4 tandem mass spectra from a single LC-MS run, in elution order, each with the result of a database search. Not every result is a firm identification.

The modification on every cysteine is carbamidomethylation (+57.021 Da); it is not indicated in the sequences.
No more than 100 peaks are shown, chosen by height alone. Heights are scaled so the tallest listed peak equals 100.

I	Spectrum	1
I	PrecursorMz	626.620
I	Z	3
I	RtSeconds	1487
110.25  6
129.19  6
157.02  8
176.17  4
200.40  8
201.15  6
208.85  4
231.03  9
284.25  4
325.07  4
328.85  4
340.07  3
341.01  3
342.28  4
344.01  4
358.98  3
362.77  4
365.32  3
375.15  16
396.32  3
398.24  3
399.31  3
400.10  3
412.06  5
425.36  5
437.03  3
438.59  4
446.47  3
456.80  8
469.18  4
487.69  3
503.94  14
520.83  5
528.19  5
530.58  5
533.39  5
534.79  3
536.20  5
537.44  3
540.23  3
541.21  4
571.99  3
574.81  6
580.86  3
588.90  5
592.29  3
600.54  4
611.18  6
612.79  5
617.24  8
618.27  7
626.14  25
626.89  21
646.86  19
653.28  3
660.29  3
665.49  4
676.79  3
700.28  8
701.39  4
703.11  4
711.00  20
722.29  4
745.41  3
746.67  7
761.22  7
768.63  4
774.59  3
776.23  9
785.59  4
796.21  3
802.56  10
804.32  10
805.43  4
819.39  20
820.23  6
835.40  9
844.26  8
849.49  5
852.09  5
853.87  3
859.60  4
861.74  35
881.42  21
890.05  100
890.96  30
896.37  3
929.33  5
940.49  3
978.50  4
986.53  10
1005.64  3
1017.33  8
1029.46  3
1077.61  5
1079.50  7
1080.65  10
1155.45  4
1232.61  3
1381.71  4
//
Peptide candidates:
  VGN[Deamidated]GEQGRPYPMTDAER | fairly confident
  VGNGEQ[Deamidated]GRPYPMTDAER | doubtful
Localization is not certain.
Annotation (first sequence): b2+ = 157.02, y3+ = 375.15, y9++ = 540.23, y11++ = 646.86, y12++ = 711.00, y6+ = 722.29, y14++ = 804.32, y7+ = 819.39, y7+ 13C = 820.23, y15++ = 861.74, y16++ = 890.05, b9+ = 896.37, y9+ = 1079.50

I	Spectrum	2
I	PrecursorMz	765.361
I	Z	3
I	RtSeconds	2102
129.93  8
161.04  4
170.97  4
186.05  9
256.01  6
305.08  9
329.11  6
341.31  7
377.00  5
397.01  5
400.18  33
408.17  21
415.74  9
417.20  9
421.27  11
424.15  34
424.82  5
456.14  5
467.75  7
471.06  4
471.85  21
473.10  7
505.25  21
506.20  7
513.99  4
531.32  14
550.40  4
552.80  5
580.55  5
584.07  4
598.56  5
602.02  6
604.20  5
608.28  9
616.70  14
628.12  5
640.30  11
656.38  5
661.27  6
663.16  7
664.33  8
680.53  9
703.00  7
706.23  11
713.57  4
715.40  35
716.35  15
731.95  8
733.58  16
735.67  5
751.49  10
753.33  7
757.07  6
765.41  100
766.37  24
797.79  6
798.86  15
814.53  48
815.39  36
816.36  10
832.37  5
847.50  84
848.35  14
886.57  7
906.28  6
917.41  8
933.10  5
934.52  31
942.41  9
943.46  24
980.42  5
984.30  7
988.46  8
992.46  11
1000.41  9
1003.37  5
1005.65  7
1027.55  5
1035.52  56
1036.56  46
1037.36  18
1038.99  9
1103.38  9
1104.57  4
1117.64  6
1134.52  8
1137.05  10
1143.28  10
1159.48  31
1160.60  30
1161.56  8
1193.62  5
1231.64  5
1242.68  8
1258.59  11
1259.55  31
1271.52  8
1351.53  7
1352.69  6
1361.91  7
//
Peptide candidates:
  RQDSDLVQ[Deamidated]CGVTSPSSAEATGK | tentative
  RQDSDLVQCGVTSPSSAEATGK as its M+1 isotope | doubtful
  RQ[Deamidated]DSDLVQCGVTSPSSAEATGK | doubtful
Annotation (first sequence): y3+ = 305.08, b3+ = 400.18, y9++ = 424.15, y10++ = 467.75, y5+ = 505.25, y5+ 13C = 506.20, b6+ = 715.40, b6+ 13C = 716.35, y15-H2O++ = 731.95, b7+ = 814.53, y9+ = 847.50, y9+ 13C = 848.35, b17-H2O++ = 886.57, y10+ = 934.52, b8+ = 943.46, y20++ = 1005.65, y11+ = 1035.52, y11+ 13C = 1036.56, b9+ = 1103.38, b9+ 13C = 1104.57, y12+ = 1134.52, b11+ = 1259.55, y14+ = 1351.53, y14+ 13C = 1352.69

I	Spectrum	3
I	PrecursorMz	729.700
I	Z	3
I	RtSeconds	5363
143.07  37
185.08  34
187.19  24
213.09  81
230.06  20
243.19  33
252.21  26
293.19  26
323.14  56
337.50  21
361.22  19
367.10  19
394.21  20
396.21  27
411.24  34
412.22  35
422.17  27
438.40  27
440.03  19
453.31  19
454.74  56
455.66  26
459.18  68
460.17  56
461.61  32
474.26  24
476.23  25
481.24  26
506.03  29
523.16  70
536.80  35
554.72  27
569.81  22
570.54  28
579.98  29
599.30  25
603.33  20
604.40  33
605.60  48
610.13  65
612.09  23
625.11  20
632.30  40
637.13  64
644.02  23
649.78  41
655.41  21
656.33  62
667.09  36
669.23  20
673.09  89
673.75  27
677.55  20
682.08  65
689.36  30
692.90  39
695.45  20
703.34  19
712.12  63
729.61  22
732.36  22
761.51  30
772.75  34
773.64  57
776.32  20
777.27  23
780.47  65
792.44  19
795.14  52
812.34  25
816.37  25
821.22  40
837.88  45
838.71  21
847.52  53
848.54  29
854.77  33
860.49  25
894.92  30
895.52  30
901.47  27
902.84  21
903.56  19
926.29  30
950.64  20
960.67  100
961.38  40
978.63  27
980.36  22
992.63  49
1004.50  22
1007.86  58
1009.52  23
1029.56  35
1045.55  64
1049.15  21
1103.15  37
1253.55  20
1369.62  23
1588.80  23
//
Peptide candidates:
  GLPDMDSSILIHHN[Deamidated]GGIPANK | tentative
Annotation: a2+ = 143.07, y2-H2O+ = 243.19, y4-H2O+ = 411.24, y9++ = 454.74, y10++ = 523.16, y11++ = 579.98, y6+ = 599.30, y7+ = 656.33, y19+++ = 673.09, y13++ = 692.90, b15++ = 795.14, y16++ = 837.88, y17++ = 902.84, y18++ = 960.67, b10+ = 1029.56, y10+ = 1045.55, b15+ = 1588.80

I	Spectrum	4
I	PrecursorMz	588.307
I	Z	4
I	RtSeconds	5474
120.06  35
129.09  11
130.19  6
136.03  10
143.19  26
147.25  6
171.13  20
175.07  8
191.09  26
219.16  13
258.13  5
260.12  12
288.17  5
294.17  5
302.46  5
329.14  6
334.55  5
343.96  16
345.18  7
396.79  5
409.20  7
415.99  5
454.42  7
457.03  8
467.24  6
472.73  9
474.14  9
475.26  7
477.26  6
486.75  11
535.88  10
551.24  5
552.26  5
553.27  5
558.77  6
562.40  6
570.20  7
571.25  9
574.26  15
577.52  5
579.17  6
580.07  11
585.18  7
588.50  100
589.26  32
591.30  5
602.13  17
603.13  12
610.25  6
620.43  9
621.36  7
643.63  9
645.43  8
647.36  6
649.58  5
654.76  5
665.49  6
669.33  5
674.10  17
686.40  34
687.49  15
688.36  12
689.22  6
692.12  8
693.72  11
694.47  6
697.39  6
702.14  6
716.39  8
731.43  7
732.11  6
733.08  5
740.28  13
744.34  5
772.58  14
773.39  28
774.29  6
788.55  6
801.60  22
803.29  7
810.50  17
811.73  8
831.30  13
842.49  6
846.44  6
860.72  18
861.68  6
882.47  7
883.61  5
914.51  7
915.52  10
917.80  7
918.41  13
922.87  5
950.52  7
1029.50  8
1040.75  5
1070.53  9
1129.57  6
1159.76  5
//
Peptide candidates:
  EKSQDWGSAGLGGVFKVEWIR as its M+1 isotope | confident
Annotation: imm(F) = 120.06, y1+ = 175.07, b2+ = 258.13, y2+ = 288.17, y3+ = 474.14, b5-H2O+ = 570.20, b5-NH3+ or b11-H2O++ = 571.25, b11++ = 580.07, y13++ = 716.39, y15++ = 788.55, b7+ = 831.30, b8+ = 918.41

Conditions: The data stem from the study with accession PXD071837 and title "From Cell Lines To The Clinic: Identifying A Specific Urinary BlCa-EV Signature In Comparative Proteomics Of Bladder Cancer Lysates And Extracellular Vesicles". Sampled organism(s): Homo sapiens. Digest: trypsin. The mass spectrometer used was Orbitrap Eclipse, with HCD as the fragmentation method. Expect fragment mass errors of up to 0.5 m/z.